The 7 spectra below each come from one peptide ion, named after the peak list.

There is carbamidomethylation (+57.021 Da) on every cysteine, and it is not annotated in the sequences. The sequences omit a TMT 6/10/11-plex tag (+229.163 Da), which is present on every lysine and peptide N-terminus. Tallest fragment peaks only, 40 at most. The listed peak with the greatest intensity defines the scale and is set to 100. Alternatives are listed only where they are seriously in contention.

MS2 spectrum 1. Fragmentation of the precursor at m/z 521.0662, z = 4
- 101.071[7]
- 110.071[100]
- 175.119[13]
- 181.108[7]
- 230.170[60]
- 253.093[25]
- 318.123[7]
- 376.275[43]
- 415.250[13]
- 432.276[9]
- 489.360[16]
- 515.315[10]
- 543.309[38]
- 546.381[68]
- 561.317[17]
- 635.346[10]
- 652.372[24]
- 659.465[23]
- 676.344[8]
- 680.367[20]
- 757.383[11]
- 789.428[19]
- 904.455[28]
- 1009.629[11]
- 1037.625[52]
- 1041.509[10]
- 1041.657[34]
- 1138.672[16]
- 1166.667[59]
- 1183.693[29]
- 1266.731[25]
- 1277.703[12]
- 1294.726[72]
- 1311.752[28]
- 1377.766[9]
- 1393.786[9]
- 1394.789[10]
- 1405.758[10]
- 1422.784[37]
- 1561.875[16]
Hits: {"ANQHKEQQLGLK": "very high, 99%"}
Elemental formula: C83[13C]12H160N23[15N]3O25
Precursor error: -0.2 ppm
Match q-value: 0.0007
Protein: COP9 signalosome complex subunit 7a (COPS7A, Q9UBW8)
What each peak is:
- 101.071[7] [immonium Q]
- 110.071[100] [immonium H]
- 175.119[13] [unknown]
- 181.108[7] [unknown]
- 230.170[60] [intact tag]
- 253.093[25] [unknown]
- 318.123[7] [unknown]
- 376.275[43] [y1]
- 415.250[13] [b2]
- 432.276[9] [unknown]
- 489.360[16] [y2]
- 515.315[10] [a3]
- 543.309[38] [b3]
- 546.381[68] [y3]
- 561.317[17] [unknown]
- 635.346[10] [unknown]
- 652.372[24] [a4]
- 659.465[23] [y4]
- 676.344[8] [unknown]
- 680.367[20] [b4]
- 757.383[11] [unknown]
- 789.428[19] [unknown]
- 904.455[28] [unknown]
- 1009.629[11] [a5]
- 1037.625[52] [b5]
- 1041.509[10] [unknown]
- 1041.657[34] [unknown]
- 1138.672[16] [a6]
- 1166.667[59] [b6]
- 1183.693[29] [unknown]
- 1266.731[25] [a7]
- 1277.703[12] [b7-NH3]
- 1294.726[72] [b7]
- 1311.752[28] [unknown]
- 1377.766[9] [unknown]
- 1393.786[9] [unknown]
- 1394.789[10] [a8]
- 1405.758[10] [b8-NH3]
- 1422.784[37] [b8]
- 1561.875[16] [unknown]

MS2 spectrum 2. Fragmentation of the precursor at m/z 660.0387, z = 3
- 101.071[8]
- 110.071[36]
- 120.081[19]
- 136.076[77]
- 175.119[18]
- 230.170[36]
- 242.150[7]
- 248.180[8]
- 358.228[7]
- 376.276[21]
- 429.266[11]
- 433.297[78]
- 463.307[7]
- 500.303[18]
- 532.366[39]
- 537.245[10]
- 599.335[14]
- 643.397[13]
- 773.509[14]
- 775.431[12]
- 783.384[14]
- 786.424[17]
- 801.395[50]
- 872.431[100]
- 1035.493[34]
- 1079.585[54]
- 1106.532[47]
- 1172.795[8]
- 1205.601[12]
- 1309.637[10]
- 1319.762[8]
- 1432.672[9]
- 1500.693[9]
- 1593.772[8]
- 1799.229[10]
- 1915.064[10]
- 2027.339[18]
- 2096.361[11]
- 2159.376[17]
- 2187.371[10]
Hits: {"GPGGTSDAYAVIQVGK": "very high, 99%"}
Elemental formula: C82[13C]8H146N20[15N]2O27
Precursor error: +0.3 ppm
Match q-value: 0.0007
Protein: Rab11 family-interacting protein 1 (RAB11FIP1, Q6WKZ4)
What each peak is:
- 101.071[8] [immonium Q]
- 110.071[36] [unknown]
- 120.081[19] [unknown]
- 136.076[77] [immonium Y]
- 175.119[18] [unknown]
- 230.170[36] [intact tag]
- 242.150[7] [IQ internal]
- 248.180[8] [unknown]
- 358.228[7] [unknown]
- 376.276[21] [y1]
- 429.266[11] [unknown]
- 433.297[78] [y2]
- 463.307[7] [unknown]
- 500.303[18] [unknown]
- 532.366[39] [y3]
- 537.245[10] [unknown]
- 599.335[14] [b5]
- 643.397[13] [y4-NH3]
- 773.509[14] [y5]
- 775.431[12] [unknown]
- 783.384[14] [b7-H2O]
- 786.424[17] [unknown]
- 801.395[50] [b7]
- 872.431[100] [b8]
- 1035.493[34] [b9]
- 1079.585[54] [unknown]
- 1106.532[47] [b10]
- 1172.795[8] [unknown]
- 1205.601[12] [b11]
- 1309.637[10] [unknown]
- 1319.762[8] [unknown]
- 1432.672[9] [unknown]
- 1500.693[9] [unknown]
- 1593.772[8] [unknown]
- 1799.229[10] [unknown]
- 1915.064[10] [unknown]
- 2027.339[18] [unknown]
- 2096.361[11] [unknown]
- 2159.376[17] [unknown]
- 2187.371[10] [unknown]

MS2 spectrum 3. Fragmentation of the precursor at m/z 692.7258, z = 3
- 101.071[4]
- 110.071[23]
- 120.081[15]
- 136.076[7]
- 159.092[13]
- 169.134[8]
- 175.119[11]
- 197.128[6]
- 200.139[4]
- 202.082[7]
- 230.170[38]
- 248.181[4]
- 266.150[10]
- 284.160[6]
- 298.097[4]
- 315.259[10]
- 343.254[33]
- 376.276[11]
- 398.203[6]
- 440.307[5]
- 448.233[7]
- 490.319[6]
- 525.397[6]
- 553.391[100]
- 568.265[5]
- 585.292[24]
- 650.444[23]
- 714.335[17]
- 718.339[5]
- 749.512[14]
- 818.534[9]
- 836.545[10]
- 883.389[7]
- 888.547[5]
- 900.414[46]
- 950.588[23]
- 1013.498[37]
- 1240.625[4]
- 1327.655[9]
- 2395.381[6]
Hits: {"IPLPVSNILWEHCIR": "very high, 99%"}
Elemental formula: C93[13C]4H155N24[15N]O23S
Precursor error: +0.1 ppm
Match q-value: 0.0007
Protein: Syndetin (VPS50, Q96JG6)
What each peak is:
- 101.071[4] [unknown]
- 110.071[23] [immonium H]
- 120.081[15] [unknown]
- 136.076[7] [unknown]
- 159.092[13] [immonium W]
- 169.134[8] [PV-CO internal]
- 175.119[11] [y1]
- 197.128[6] [PV internal]
- 200.139[4] [unknown]
- 202.082[7] [SN internal]
- 230.170[38] [intact tag]
- 248.181[4] [unknown]
- 266.150[10] [PVS-H2O internal]
- 284.160[6] [PVS internal]
- 298.097[4] [HC internal]
- 315.259[10] [a1]
- 343.254[33] [b1]
- 376.276[11] [unknown]
- 398.203[6] [PVSN internal]
- 440.307[5] [b2]
- 448.233[7] [y3]
- 490.319[6] [unknown]
- 525.397[6] [a3]
- 553.391[100] [b3]
- 568.265[5] [y4-NH3]
- 585.292[24] [y4]
- 650.444[23] [b4]
- 714.335[17] [y5]
- 718.339[5] [unknown]
- 749.512[14] [b5]
- 818.534[9] [b6-H2O]
- 836.545[10] [b6]
- 883.389[7] [y6-NH3]
- 888.547[5] [unknown]
- 900.414[46] [y6]
- 950.588[23] [b7]
- 1013.498[37] [y7]
- 1240.625[4] [y9]
- 1327.655[9] [y10]
- 2395.381[6] [unknown]

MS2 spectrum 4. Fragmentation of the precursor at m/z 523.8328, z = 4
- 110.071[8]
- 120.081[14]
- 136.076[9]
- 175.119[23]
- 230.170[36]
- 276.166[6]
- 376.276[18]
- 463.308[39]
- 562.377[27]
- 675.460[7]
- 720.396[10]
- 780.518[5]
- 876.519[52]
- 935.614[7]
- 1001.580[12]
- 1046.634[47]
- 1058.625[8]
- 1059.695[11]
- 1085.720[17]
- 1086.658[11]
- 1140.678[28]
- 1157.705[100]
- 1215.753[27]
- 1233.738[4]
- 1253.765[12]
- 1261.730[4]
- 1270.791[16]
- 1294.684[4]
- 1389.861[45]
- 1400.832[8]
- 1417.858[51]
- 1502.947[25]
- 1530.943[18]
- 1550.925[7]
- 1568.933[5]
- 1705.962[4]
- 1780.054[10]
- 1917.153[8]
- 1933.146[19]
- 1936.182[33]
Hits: {"AVKREDLFIVSK": "very high, 99%"}
Elemental formula: C88[13C]12H169N20[15N]3O24
Precursor error: -0.2 ppm
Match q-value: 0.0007
Protein: Aldo-keto reductase family 1 member B10 (AKR1B10, O60218)
What each peak is:
- 110.071[8] [unknown]
- 120.081[14] [immonium F]
- 136.076[9] [unknown]
- 175.119[23] [unknown]
- 230.170[36] [intact tag]
- 276.166[6] [unknown]
- 376.276[18] [y1]
- 463.308[39] [y2]
- 562.377[27] [y3]
- 675.460[7] [y4]
- 720.396[10] [unknown]
- 780.518[5] [unknown]
- 876.519[52] [unknown]
- 935.614[7] [y6]
- 1001.580[12] [unknown]
- 1046.634[47] [unknown]
- 1058.625[8] [unknown]
- 1059.695[11] [unknown]
- 1085.720[17] [unknown]
- 1086.658[11] [unknown]
- 1140.678[28] [b6-NH3]
- 1157.705[100] [b6]
- 1215.753[27] [unknown]
- 1233.738[4] [unknown]
- 1253.765[12] [b7-NH3]
- 1261.730[4] [unknown]
- 1270.791[16] [b7]
- 1294.684[4] [unknown]
- 1389.861[45] [a8]
- 1400.832[8] [b8-NH3]
- 1417.858[51] [b8]
- 1502.947[25] [a9]
- 1530.943[18] [b9]
- 1550.925[7] [unknown]
- 1568.933[5] [unknown]
- 1705.962[4] [unknown]
- 1780.054[10] [unknown]
- 1917.153[8] [unknown]
- 1933.146[19] [unknown]
- 1936.182[33] [unknown]

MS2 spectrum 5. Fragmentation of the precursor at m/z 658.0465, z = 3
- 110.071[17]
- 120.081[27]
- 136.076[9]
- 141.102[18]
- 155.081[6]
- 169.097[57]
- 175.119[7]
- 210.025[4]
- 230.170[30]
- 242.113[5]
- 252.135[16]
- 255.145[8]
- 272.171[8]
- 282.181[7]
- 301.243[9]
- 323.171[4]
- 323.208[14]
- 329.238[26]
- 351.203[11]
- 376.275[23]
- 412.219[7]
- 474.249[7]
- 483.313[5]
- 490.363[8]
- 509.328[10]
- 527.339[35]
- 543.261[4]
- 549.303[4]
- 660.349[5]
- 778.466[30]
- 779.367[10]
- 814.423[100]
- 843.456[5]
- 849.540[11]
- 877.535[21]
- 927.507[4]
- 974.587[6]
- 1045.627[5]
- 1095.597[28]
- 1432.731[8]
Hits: {"VPTPPGVPAIPGSVAMPR": "very high, 99%"}
Elemental formula: C87[13C]4H151N22[15N]O23S
Precursor error: -0.1 ppm
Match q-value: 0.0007
Protein: Paired box protein Pax-9 (PAX9, P55771)
What each peak is:
- 110.071[17] [unknown]
- 120.081[27] [unknown]
- 136.076[9] [unknown]
- 141.102[18] [PA-CO internal]
- 155.081[6] [PG internal]
- 169.097[57] [PA internal]
- 175.119[7] [y1]
- 210.025[4] [unknown]
- 230.170[30] [intact tag]
- 242.113[5] [PGS internal]
- 252.135[16] [PPG internal]
- 255.145[8] [y2-NH3]
- 272.171[8] [y2]
- 282.181[7] [PAI internal]
- 301.243[9] [a1]
- 323.171[4] [unknown]
- 323.208[14] [unknown]
- 329.238[26] [b1]
- 351.203[11] [PPGV internal]
- 376.275[23] [unknown]
- 412.219[7] [PGSVA internal]
- 474.249[7] [y4]
- 483.313[5] [unknown]
- 490.363[8] [unknown]
- 509.328[10] [b3-H2O]
- 527.339[35] [b3]
- 543.261[4] [PGSVAM internal]
- 549.303[4] [PTPPGV internal]
- 660.349[5] [y6]
- 778.466[30] [b6]
- 779.367[10] [unknown]
- 814.423[100] [y8]
- 843.456[5] [unknown]
- 849.540[11] [a7]
- 877.535[21] [b7]
- 927.507[4] [y9]
- 974.587[6] [b8]
- 1045.627[5] [b9]
- 1095.597[28] [y11]
- 1432.731[8] [unknown]

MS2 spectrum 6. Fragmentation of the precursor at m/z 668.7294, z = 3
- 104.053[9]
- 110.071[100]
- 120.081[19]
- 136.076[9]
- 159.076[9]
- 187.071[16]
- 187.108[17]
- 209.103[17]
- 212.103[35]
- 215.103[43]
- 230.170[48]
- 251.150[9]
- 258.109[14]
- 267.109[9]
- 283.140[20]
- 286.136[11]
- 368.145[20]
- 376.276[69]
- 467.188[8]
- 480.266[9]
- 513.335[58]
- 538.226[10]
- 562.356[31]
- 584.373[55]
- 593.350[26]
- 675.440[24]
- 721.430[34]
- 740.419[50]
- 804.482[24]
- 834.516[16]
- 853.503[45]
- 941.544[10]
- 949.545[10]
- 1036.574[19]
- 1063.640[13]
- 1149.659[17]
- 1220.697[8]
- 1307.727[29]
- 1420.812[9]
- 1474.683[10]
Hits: {"YSLFLPLHELWK": "very high, 99%"}
Elemental formula: C94[13C]8H152N18[15N]2O21
Precursor error: +0.7 ppm
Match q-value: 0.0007
Protein: Ribonuclease P protein subunit p29 (POP4, O95707)
What each peak is:
- 104.053[9] [unknown]
- 110.071[100] [immonium H]
- 120.081[19] [immonium F]
- 136.076[9] [immonium Y]
- 159.076[9] [unknown]
- 187.071[16] [unknown]
- 187.108[17] [unknown]
- 209.103[17] [unknown]
- 212.103[35] [unknown]
- 215.103[43] [unknown]
- 230.170[48] [intact tag]
- 251.150[9] [LH internal]
- 258.109[14] [unknown]
- 267.109[9] [HE internal]
- 283.140[20] [unknown]
- 286.136[11] [unknown]
- 368.145[20] [unknown]
- 376.276[69] [y1]
- 467.188[8] [unknown]
- 480.266[9] [b2]
- 513.335[58] [unknown]
- 538.226[10] [unknown]
- 562.356[31] [y2]
- 584.373[55] [unknown]
- 593.350[26] [b3]
- 675.440[24] [y3]
- 721.430[34] [unknown]
- 740.419[50] [b4]
- 804.482[24] [y4]
- 834.516[16] [unknown]
- 853.503[45] [b5]
- 941.544[10] [y5]
- 949.545[10] [unknown]
- 1036.574[19] [unknown]
- 1063.640[13] [b7]
- 1149.659[17] [unknown]
- 1220.697[8] [unknown]
- 1307.727[29] [unknown]
- 1420.812[9] [unknown]
- 1474.683[10] [unknown]

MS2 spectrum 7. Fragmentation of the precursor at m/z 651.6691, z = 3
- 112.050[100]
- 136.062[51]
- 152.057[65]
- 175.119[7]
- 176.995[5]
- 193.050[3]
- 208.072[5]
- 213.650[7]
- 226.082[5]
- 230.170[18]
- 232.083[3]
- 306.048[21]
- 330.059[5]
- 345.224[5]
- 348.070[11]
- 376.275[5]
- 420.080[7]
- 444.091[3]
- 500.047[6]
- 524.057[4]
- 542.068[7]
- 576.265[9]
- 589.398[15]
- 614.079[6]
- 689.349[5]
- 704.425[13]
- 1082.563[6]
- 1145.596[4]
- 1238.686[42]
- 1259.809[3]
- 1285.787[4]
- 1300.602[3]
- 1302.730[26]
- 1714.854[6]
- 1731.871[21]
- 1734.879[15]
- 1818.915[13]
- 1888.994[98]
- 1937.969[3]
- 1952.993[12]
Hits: {"GCEIQGM[Oxidation]LDDKGR": "high, 90%"}
Elemental formula: C74[13C]8H139N21[15N]2O27S2
Precursor error: -0.3 ppm
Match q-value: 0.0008
Protein: RNA helicase aquarius (AQR, O60306)
What each peak is:
- 112.050[100] [unknown]
- 136.062[51] [unknown]
- 152.057[65] [unknown]
- 175.119[7] [y1]
- 176.995[5] [unknown]
- 193.050[3] [unknown]
- 208.072[5] [unknown]
- 213.650[7] [unknown]
- 226.082[5] [unknown]
- 230.170[18] [intact tag]
- 232.083[3] [unknown]
- 306.048[21] [unknown]
- 330.059[5] [unknown]
- 345.224[5] [unknown]
- 348.070[11] [unknown]
- 376.275[5] [unknown]
- 420.080[7] [unknown]
- 444.091[3] [unknown]
- 500.047[6] [unknown]
- 524.057[4] [unknown]
- 542.068[7] [unknown]
- 576.265[9] [b3]
- 589.398[15] [y3]
- 614.079[6] [unknown]
- 689.349[5] [b4]
- 704.425[13] [y4]
- 1082.563[6] [unknown]
- 1145.596[4] [unknown]
- 1238.686[42] [unknown]
- 1259.809[3] [unknown]
- 1285.787[4] [unknown]
- 1300.602[3] [b10-CH4SO]
- 1302.730[26] [unknown]
- 1714.854[6] [unknown]
- 1731.871[21] [unknown]
- 1734.879[15] [unknown]
- 1818.915[13] [unknown]
- 1888.994[98] [unknown]
- 1937.969[3] [unknown]
- 1952.993[12] [precursor]

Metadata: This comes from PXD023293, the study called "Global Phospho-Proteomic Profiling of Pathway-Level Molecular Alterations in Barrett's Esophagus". The sample is from Homo sapiens. Proteolysis: trypsin. The instrument in this experiment was Q Exactive HF-X. The software merged each recognised isotope cluster into one peak at charge 1.